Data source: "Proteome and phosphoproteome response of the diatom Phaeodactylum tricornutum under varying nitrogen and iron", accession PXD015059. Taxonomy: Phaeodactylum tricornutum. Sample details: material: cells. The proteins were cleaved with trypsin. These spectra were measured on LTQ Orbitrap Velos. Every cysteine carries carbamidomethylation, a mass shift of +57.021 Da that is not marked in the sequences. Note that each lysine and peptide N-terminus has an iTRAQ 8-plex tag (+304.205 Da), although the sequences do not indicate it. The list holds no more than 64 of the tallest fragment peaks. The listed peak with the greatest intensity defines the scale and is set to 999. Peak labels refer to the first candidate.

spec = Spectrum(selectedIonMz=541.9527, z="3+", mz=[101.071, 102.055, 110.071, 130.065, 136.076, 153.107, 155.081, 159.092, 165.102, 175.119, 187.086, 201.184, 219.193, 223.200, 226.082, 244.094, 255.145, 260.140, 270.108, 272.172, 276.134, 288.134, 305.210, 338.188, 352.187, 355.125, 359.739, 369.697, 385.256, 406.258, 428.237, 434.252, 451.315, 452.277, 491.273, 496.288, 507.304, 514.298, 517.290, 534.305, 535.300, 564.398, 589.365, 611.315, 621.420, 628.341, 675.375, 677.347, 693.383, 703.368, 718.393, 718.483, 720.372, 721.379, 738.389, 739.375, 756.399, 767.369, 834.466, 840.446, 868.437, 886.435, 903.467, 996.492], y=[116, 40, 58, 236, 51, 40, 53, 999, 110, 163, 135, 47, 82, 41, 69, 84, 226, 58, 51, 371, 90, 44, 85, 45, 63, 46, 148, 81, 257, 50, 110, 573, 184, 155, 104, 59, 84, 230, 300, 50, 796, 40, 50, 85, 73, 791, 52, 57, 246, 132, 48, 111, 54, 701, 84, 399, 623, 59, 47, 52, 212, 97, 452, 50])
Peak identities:
175.12  y1+ +R
272.17  y2+ +P
385.26  y3+ +L
514.30  y4+ +E
628.34  y5+ +N
756.40  y6+ +Q
903.47  y7+ +F
434.25  b1+ +E
535.30  b2+ +T
721.38  b3+ +W
868.44  b4+ +F
255.15  y2-NH3+
496.29  y4-H2O+
611.32  y5-NH3+
738.39  y6-H2O+
739.38  y6-NH3+
369.70  y6-H2O++
886.44  y7-NH3+
517.29  b2-H2O+
703.37  b3-H2O+
406.26  a1+
507.30  a2+
693.38  a3+
226.08  internal NE-H2O
244.09  internal NE
260.14  internal TW-CO
276.13  internal FQ
288.13  internal TW
101.07  imm(Q)
102.06  imm(E)
159.09  imm(W)
305.21  intact tag
Top hit: ETWFQNELPR (0.99)
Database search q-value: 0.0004
Taxon: Phaeodactylum tricornutum
Neutral mass: 1622.836 Da
Order not shown by the fragments: none